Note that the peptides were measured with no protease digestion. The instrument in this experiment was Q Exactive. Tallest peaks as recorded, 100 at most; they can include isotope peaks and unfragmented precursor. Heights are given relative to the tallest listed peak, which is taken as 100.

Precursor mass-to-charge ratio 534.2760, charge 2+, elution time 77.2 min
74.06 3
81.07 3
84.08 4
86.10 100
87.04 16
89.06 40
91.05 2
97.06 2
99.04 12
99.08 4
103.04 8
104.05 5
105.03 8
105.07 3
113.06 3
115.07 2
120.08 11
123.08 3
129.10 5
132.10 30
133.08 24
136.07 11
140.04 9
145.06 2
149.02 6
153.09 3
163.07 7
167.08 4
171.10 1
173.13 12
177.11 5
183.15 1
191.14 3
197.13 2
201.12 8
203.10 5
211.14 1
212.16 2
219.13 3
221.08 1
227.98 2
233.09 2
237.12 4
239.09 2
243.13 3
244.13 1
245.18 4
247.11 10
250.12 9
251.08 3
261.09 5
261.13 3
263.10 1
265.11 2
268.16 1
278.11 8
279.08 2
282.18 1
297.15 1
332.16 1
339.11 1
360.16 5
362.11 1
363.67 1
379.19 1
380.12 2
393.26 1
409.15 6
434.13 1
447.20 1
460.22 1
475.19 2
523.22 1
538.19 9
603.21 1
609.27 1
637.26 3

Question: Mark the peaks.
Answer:
- 86.10: imm L/I
- 104.05: imm M
- 132.10: y1
- 136.07: imm Y
- 173.13: int(SL-CO)
- 201.12: int(SL)
- 233.09: int(ME-CO)
- 245.18: y2
- 250.12: a2
- 261.09: int(ME)
- 278.11: b2
- 360.16: int(MEV)
- 409.15: b3
- 523.22: int(YMEV)
- 538.19: b4
- 609.27: a5
- 637.26: b5

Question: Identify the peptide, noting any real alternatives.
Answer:
1. NYMEVVSLL	0.99

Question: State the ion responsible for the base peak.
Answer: The signal at m/z 86.10 is annotated imm L/I: the immonium ion of leucine or isoleucine.

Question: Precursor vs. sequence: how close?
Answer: Theoretical m/z = 534.2757, thus error = +0.5 ppm.

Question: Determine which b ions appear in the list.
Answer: b2, b3, b4 and b5.

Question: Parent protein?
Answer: Glycerol-3-phosphate dehydrogenase, mitochondrial (GPD2, P43304), residues 245 to 253.